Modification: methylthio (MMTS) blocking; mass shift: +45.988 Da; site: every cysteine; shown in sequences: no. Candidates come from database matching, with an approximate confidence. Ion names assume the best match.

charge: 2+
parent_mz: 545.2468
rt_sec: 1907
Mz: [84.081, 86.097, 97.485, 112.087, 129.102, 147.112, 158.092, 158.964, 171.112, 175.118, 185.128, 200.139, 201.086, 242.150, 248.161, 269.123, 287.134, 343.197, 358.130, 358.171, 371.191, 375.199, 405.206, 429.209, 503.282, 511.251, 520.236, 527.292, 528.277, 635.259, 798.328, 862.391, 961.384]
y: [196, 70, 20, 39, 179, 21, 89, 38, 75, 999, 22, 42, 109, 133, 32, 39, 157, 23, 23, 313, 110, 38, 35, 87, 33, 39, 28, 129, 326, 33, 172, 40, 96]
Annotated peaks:
175.118,y1 +R
405.206,y3 +TE
520.236,y4 +D
635.259,y5 +D
798.328,y6 +Y
961.384,y7 +Y
158.092,y1-17
287.134,y2-17
84.081,immonium K-17
112.087,immonium R-17
Sequences that fit: {"KYYDDTER": "99%"}
Mods: none
Formula: C47H68N12O18
Monoisotopic mass: 1088.4775 Da
Precursor mass error: +1.5 ppm
Share of listed intensity explained: 49%
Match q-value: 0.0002
Protein match: Nucleolar pre-ribosomal-associated protein 1 (URB1, P34241)
Location: 1406-1413
Protein's organism: Saccharomyces cerevisiae
Order not shown by the fragments: T6-E7

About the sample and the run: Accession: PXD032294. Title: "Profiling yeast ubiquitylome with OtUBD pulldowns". The sample comes from Saccharomyces cerevisiae. Sample details: material: whole cell lysate, affinity pulldown eluate; medium: YPD; time: mid-exponential phase. Digestion of the proteins employed trypsin. Instrument for these spectra: Q Exactive.